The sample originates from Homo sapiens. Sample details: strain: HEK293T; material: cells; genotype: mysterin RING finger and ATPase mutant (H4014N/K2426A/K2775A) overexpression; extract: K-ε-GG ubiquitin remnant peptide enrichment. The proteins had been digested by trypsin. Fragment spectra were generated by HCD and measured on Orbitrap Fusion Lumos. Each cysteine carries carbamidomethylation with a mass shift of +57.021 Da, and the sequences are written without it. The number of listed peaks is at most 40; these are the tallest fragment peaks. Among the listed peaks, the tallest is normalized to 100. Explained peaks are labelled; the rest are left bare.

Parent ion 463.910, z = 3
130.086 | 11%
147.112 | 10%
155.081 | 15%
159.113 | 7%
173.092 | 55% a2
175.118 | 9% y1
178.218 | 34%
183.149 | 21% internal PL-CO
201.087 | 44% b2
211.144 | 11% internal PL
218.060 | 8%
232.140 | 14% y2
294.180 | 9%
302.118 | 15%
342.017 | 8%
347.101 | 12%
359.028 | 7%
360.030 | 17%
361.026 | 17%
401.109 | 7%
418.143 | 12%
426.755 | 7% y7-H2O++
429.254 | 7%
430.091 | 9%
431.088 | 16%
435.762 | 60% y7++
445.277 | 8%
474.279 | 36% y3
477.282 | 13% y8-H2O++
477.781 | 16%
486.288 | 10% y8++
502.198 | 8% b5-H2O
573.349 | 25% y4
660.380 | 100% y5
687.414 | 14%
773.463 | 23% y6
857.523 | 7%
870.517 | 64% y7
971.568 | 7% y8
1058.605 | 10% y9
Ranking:
#1 AEMSTPLSVK[GG]GR (secure)
Molecular formula: C57H100N18O20S; Matched intensity: 66%; Cleavages seen: 10 of 11; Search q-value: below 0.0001; Organism: Homo sapiens